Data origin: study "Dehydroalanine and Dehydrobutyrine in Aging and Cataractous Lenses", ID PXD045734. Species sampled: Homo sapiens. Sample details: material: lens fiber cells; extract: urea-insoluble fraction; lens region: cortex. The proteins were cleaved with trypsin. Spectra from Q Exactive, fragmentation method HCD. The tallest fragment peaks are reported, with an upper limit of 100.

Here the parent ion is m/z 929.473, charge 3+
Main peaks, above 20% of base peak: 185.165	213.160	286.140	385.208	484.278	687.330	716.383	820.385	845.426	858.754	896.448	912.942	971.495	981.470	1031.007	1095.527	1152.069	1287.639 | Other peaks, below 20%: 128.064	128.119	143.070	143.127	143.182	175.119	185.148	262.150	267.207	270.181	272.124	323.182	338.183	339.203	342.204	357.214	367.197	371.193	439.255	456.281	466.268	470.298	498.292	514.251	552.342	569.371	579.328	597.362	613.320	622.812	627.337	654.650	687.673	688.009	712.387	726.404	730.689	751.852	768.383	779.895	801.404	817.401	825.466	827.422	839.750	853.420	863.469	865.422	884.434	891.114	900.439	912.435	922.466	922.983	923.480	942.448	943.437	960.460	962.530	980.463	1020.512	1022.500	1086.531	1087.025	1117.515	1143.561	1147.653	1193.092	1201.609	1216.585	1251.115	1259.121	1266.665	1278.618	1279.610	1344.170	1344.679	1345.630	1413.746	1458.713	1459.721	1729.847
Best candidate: VLGDVIEVHGKHEERQDEHGFISR
Reliability: near certain, 99%
Modified residues: none | Elemental formula: C120H188N38O39 | Intensity explained: 79% | Backbone bonds with an ion: 20 of 23 | Species: Homo sapiens | Precursor neutral mass: 2785.397 Da | Residues the ladder does not order: R15-Q16, G20-I22
Peak annotations: 845.426 is y7 | 185.165 is a2 | 981.470 is y16++ | 385.208 is b4 | 1287.639 is y22++ | 1152.069 is y19++ | 1095.527 is y18++ | 912.942 is y15++ | 213.160 is b2 | 858.754 is y22+++ | 1031.007 is y17++ | 716.383 is y6 | 484.278 is b5 | 286.140 is internal LGD | 687.330 is y11++ | 971.495 is b17++ | 896.448 is y23+++ | 820.385 is y13++ | 175.119 is y1 | 456.281 is a5 | 1201.609 is y20++ | 272.124 is internal GDV | 1087.025 is y18-NH3++ | 357.214 is a4 | 960.460 is y8 | 751.852 is y12++ | 726.404 is b7 | 884.434 is y14++ | 270.181 is b3 | 962.530 is b9 | 579.328 is y5 | 1259.121 is y21++ | 622.812 is y10++ | 1143.561 is y19-NH3++ | 839.750 is y21+++ | 942.448 is y8-H2O | 1278.618 is y22-H2O++ | 342.204 is internal VIE | 323.182 is internal HGK | 1022.500 is y17-NH3++ | 1086.531 is y18-H2O++ | 597.362 is b6 | 1193.092 is y20-NH3++ | 943.437 is y8-NH3 | 262.150 is y2 | 825.466 is b8 | 1413.746 is b13 | 827.422 is y7-H2O | 367.197 is b4-H2O | 1147.653 is b11 | 466.268 is b5-H2O | 1344.170 is y23++